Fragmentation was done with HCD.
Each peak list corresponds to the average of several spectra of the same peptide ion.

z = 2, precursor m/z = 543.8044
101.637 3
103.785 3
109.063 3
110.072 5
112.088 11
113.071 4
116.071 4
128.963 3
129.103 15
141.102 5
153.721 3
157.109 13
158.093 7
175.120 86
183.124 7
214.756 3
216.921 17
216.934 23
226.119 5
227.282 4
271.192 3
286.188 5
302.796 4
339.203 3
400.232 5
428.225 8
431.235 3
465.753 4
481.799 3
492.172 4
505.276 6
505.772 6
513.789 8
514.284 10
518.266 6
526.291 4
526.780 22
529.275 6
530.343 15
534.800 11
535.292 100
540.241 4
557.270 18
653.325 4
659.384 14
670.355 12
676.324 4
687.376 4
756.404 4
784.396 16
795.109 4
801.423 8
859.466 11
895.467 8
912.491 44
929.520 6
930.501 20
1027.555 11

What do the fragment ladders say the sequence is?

With a charge of 2+, the precursor at m/z 543.8044 amounts to 1085.594 Da as a neutral molecule.

The y ladder begins at 19.018 (water plus a proton) and is read from the C-terminus:
y1 175.120: +156.102 = R
y(n) 530.343: +355.223 = a gap of unknown composition
y(n) 659.384: +129.041 = E
y(n) 859.466: +200.082 = a gap (could be A + E, in either order)
y(n) 930.501: +71.035 = A
Remaining mass between the last y ion and MH+: 156.10 = R

Beginning at a proton (1.007), read the b ions from the N-terminus:
b(n) 428.225: +427.218 = a gap of unknown composition
b(n) 557.270: +129.045 = E
b(n) 670.355: +113.085 = L/I
b(n) 784.396: +114.041 = N
b(n) 912.491: +128.095 = K
(MH+ - H2O) less the final b ion: 156.10 = R

What the steps support is RA<200.082>ELNKR; they leave the rest open. Each L may be isoleucine.

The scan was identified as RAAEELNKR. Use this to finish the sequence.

200.082 Da is AE, whose residues add up to 200.080.
Its calculated mass is 1085.594 Da, and the precursor gives 1085.594.

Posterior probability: 99%
Peaks accounted for: 112.088 -> imm(R-NH3), 157.109 -> y1-H2O, 158.093 -> y1-NH3, 175.120 -> y1, 271.192 -> a3, 286.188 -> y2-NH3, 400.232 -> y3-NH3, 428.225 -> b4, 465.753 -> y8²⁺, 529.275 -> a5, 530.343 -> y4, 534.800 -> precursor-H2O²⁺, 535.292 -> precursor-NH3²⁺, 540.241 -> b5-NH3, 557.270 -> b5, 653.325 -> b6-NH3, 659.384 -> y5, 670.355 -> b6, 756.404 -> a7, 784.396 -> b7, 859.466 -> y7, 895.467 -> b8-NH3, 912.491 -> b8, 930.501 -> y8